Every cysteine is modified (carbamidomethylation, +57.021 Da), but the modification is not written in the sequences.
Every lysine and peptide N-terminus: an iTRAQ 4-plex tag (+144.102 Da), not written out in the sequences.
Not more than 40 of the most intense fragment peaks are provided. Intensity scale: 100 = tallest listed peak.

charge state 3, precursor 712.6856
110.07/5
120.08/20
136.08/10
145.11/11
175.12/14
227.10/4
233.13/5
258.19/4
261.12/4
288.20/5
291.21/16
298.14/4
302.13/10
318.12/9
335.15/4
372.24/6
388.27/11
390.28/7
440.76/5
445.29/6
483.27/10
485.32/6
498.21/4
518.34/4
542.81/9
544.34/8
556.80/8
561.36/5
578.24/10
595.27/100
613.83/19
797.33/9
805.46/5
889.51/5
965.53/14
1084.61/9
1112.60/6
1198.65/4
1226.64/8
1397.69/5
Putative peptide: LFRPSYGFNLSDPYCR
Assignment confidence: almost certain
Calculated mass: 2135.0380 Da
Backbone bonds with an ion: 10 of 15
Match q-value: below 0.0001
Organism: Mus musculus
Explained peaks: 175.12 y1 | 335.15 y2 | 498.21 y3 | 595.27 y4 | 298.14 y4^2 | 797.33 y6 | 258.19 b1 | 561.36 b3 | 965.53 b7 | 483.27 b7^2 | 1112.60 b8 | 556.80 b8^2 | 1226.64 b9 | 613.83 b9^2 | 318.12 y2-NH3 | 578.24 y4-NH3 | 544.34 b3-NH3 | 1084.61 a8 | 1198.65 a9 | 233.13 int PY-CO | 261.12 int PY | 120.08 F immonium | 136.08 Y immonium | 145.11 whole tag

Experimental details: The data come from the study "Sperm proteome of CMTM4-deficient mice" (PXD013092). The sample is from Mus musculus. The sample: material: sperm; itraq mix: Cmtm4 knockout and wild type. The protease here was trypsin. Analysis was carried out on Q Exactive.